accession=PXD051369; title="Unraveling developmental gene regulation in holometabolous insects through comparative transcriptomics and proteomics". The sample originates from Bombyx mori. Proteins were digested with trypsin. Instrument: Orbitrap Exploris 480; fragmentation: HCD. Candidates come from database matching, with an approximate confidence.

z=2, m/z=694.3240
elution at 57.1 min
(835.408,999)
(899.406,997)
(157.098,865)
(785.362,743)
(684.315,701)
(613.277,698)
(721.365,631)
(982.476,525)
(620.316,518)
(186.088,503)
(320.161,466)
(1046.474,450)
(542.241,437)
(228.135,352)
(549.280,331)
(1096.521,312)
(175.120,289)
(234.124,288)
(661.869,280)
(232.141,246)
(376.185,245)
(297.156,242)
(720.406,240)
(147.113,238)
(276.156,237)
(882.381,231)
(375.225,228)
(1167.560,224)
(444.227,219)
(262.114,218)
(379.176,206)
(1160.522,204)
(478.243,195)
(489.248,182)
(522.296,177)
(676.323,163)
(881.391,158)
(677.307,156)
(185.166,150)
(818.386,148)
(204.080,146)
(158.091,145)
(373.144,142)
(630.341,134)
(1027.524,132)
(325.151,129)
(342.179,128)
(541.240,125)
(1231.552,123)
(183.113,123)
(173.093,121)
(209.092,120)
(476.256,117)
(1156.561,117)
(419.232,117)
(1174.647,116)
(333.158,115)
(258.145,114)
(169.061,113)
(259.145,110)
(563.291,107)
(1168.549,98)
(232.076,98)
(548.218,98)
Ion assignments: b2+ at 157.098, y1-NH3+ at 158.091, internal TA at 173.093, y1+ at 175.120, internal AN at 186.088, b3+ at 228.135, y2+ at 232.141, b4-NH3+ at 325.151, internal ANF at 333.158, b4+ at 342.179, y3+ at 379.176, y4-CH4SO+ at 478.243, b5+ at 489.248, y4+ at 542.241, y5-CH4SO+ at 549.280, y5+ at 613.277, y6-CH4SO+ at 620.316, y6+ at 684.315, y7-CH4SO+ at 721.365, y7+ at 785.362, y8-CH4SO+ at 835.408, y8-H2O+ at 881.391, y8-NH3+ at 882.381, y8+ at 899.406, y9-CH4SO+ at 982.476, y9+ at 1046.474, y10-CH4SO+ at 1096.521, y10+ at 1160.522, y11-CH4SO+ at 1167.560, y11+ at 1231.552
Interpretation: GVANFNTAAYM(+15.99)GR (confident, 99%)
Mods: oxidation on M11 | Elemental formula: C59H90N18O19S | Precursor neutral mass: 1386.633 Da